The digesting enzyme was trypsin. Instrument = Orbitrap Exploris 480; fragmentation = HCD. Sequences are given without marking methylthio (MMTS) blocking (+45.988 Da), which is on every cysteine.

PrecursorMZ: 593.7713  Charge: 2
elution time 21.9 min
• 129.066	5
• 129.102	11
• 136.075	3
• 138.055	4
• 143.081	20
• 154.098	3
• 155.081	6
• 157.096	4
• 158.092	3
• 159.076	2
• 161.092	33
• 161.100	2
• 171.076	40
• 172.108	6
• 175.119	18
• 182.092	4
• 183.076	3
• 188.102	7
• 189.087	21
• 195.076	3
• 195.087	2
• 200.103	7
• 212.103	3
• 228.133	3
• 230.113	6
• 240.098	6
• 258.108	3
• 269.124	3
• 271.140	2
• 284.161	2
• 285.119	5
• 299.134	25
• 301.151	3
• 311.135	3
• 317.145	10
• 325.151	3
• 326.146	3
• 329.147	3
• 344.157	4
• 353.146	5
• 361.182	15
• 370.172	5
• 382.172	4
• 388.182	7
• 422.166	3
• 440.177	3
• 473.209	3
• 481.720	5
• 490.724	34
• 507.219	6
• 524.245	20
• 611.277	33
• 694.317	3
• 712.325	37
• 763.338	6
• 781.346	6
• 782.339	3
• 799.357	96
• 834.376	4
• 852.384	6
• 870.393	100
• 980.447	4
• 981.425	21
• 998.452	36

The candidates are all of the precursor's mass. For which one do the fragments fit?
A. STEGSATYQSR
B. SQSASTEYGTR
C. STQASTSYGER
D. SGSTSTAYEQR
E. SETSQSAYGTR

The answer is C, STQASTSYGER. Totals of matched b and y ions: 3 for A, 1 for B, 11 for C, 1 for D and 1 for E.

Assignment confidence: 99%
Matched peaks:
- Y immonium, 136.08
- y(1)-NH3+, 158.09
- int(AS), 159.08
- a(2)+, 161.09
- b(2)-H2O+, 171.08
- int(QA-CO), 172.11
- y(1)+, 175.12
- b(2)+, 189.09
- int(QA), 200.10
- int(TQ-H2O), 212.10
- int(TQ), 230.11
- b(3)-H2O+, 299.13
- int(TQA), 301.15
- b(3)+, 317.15
- y(3)-NH3+, 344.16
- y(3)+, 361.18
- b(4)-H2O+, 370.17
- b(4)+, 388.18
- y(9)-H2O++, 490.72
- y(4)-NH3+, 507.22
- y(4)+, 524.25
- y(5)+, 611.28
- y(6)-H2O+, 694.32
- y(6)+, 712.33
- y(7)-H2O+, 781.35
- y(7)+, 799.36
- y(8)-H2O+, 852.38
- y(8)+, 870.39
- y(9)-H2O+, 980.45
- y(9)-NH3+, 981.43
- y(9)+, 998.45